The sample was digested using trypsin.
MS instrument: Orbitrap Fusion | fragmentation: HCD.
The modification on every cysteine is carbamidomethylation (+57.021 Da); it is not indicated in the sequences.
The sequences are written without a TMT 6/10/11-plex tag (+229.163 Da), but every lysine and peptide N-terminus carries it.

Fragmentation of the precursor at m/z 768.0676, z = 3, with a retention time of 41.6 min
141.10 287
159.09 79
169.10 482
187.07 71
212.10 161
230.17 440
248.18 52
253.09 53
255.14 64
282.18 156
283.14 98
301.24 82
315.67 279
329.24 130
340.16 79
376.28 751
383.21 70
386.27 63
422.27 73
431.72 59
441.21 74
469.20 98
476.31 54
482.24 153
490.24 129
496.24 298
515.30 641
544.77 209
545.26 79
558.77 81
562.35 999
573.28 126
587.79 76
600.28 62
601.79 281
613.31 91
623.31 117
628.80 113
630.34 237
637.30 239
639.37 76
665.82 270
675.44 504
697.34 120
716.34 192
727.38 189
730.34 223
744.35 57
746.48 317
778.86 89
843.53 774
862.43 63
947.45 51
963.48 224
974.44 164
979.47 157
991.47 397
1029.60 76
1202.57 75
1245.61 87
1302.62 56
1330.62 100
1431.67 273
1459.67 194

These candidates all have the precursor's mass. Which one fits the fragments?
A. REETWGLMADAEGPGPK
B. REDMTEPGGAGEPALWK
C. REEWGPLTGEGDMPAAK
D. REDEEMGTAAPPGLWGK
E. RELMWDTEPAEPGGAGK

B = REDMTEPGGAGEPALWK. Matches (b and y ions) = 2 for A, 25 for B, 2 for C, 4 for D and 2 for E.

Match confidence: 99%
Identified fragments:
y1: 376.28
y2: 562.35
y3: 675.44
y4: 746.48
y5: 843.53
y5++: 422.27
y7: 1029.60
y7++: 515.30
b1: 386.27
b3: 630.34
b3++: 315.67
b5: 862.43
b5++: 431.72
b6: 991.47
b6++: 496.24
b7++: 544.77
b8++: 573.28
b9: 1202.57
b9++: 601.79
b10++: 637.30
b11: 1330.62
b11++: 665.82
b12: 1459.67
b12++: 730.34
b13++: 778.86
b3-NH3: 613.31
b4-NH3: 744.35
b6-NH3: 974.44
b10-NH3++: 628.80
a6: 963.48
a12: 1431.67
int. PA-CO: 141.10
int. PA: 169.10
int. GE: 187.07
int. PGG: 212.10
int. PAL: 282.18
int. PGGA: 283.14
int. PGGAG: 340.16
int. PGGAGE: 469.20
imm(W): 159.09
intact tag: 230.17